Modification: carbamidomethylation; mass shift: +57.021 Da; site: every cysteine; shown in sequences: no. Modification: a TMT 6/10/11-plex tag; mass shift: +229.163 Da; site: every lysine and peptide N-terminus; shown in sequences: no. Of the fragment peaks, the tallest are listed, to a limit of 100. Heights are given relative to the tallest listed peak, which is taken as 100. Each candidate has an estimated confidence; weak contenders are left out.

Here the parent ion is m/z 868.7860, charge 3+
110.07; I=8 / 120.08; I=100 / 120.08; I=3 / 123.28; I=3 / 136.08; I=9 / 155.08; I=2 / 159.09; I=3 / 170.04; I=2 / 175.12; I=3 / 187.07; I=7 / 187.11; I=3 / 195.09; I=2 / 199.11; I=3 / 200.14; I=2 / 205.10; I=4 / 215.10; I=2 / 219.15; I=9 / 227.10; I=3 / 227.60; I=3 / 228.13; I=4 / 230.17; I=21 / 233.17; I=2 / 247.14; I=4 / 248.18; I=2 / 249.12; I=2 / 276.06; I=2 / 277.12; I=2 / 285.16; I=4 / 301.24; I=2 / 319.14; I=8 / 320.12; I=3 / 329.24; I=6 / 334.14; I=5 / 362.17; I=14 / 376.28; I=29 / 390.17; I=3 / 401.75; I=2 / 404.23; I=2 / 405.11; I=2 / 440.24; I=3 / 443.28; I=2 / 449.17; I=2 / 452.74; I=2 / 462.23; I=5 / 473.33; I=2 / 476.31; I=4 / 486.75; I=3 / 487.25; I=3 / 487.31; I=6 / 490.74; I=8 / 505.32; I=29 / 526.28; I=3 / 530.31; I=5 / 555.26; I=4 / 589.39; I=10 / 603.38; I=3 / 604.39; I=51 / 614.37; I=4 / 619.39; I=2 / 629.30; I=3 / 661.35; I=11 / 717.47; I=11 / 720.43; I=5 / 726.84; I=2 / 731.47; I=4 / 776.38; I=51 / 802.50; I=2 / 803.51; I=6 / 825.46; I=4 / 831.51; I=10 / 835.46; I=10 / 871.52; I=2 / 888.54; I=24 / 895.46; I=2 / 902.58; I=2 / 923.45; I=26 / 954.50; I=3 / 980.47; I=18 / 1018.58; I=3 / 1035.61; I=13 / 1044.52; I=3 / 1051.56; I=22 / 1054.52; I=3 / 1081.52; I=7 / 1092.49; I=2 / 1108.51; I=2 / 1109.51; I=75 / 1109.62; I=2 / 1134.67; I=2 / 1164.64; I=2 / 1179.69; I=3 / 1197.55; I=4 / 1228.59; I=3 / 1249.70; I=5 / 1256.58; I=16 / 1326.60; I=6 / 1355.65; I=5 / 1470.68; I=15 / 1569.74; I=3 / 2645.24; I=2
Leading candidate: VNSMDFGEFVDVFGNIVEK (prob. 99%)
PTMs: only the fixed ones
Elemental formula: C113[13C]8H184N24[15N]2O35S
Calculated mass: 2603.3347 Da
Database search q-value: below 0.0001
Source protein: 2-oxo-4-hydroxy-4-carboxy-5-ureidoimidazoline decarboxylase (Urad, Q283N4)
Residues: 6-24
Species: Mus musculus
Measured neutral mass: 2603.336 Da
Peak assignments:
y1: 376.28
y2: 505.32
y3: 604.39
y4: 717.47
y5: 831.51
y6: 888.54
y7: 1035.61
y8: 1134.67
y9: 1249.70
b1: 329.24
b2: 443.28
b3: 530.31
b4: 661.35
b5: 776.38
b6: 923.45
b7: 980.47
b8: 1109.51
b9: 1256.58
b10: 1355.65
b11: 1470.68
b12: 1569.74
y2-H2O: 487.31
y6-NH3: 871.52
y7-NH3: 1018.58
b8-NH3: 1092.49
a1: 301.24
a6: 895.46
a8: 1081.52
a9: 1228.59
internal-GE: 187.07
internal-VD-CO: 187.11
internal-NI-CO: 200.14
internal-FG: 205.10
internal-VD: 215.10
internal-FV-CO: 219.15
internal-NI: 228.13
internal-FV: 247.14
internal-EF-CO: 249.12
internal-EF: 277.12
internal-GNI: 285.16
internal-FGN: 319.14
internal-DFG: 320.12
internal-FGE: 334.14
internal-FVD: 362.17
internal-DFGE: 449.17
F immonium: 120.08
intact tag: 230.17
Further peaks fit a co-eluting peptide: VFIMDSCDELIPEYLNFIR/3 at m/z 868.44, with y1 175.12, b2 476.31, b3 589.39, b4 720.43, y6 825.46, b5 835.46, y7 954.50, y8 1051.56, y9 1164.64, b8 1197.55, b9 1326.60

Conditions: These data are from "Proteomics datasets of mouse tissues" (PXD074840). The sample was obtained from Mus musculus. The digestion used trypsin. The fragmentation method was HCD, and the measurements were made on Orbitrap Exploris 240.